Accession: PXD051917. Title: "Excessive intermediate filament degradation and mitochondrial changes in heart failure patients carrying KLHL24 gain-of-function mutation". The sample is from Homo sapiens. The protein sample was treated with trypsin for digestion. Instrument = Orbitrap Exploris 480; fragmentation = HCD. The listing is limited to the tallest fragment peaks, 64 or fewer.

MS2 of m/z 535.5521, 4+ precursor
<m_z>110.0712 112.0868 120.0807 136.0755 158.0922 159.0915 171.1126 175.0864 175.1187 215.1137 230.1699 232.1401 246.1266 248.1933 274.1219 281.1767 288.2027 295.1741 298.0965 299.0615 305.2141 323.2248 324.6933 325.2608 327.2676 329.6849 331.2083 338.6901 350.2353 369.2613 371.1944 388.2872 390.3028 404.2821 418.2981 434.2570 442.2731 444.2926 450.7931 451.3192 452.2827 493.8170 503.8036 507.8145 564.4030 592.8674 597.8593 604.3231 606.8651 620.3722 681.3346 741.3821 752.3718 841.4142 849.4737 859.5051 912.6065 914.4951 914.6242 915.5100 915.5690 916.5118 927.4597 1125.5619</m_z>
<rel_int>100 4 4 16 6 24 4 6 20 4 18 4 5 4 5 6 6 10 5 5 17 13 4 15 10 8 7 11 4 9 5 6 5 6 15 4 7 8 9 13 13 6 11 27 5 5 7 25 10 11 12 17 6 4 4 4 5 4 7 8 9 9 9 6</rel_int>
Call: (+304.21)-K(+304.21)YNPTWHC(+57.02)IVGR, probability 99%
Modifications: a TMTpro tag on the N-terminus, a TMTpro tag on K1 and carbamidomethylation on C8 | Mass error: +4.1 ppm | Share of listed intensity explained: 53% | Bonds covered: 10 of 11 | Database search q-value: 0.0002 | Order taken from the database: P4-T5
Marked peaks: 110.0712 imm(H), 112.0868 imm(R-NH3), 136.0755 imm(Y), 158.0922 y1-NH3+, 159.0915 imm(W), 175.1187 y1+, 215.1137 y2-NH3+, 232.1401 y2+, 246.1266 internal C(+57.02)I-CO, 274.1219 internal C(+57.02)I, 298.0965 internal HC(+57.02), 305.2141 whole tag, 331.2083 y3+, 369.2613 b1++, 371.1944 y6++, 444.2926 y4+, 450.7931 b2++, 507.8145 b3++, 597.8593 b5-H2O++, 604.3231 y5+, 606.8651 b5++, 741.3821 y6+, 927.4597 y7+, 1125.5619 y9+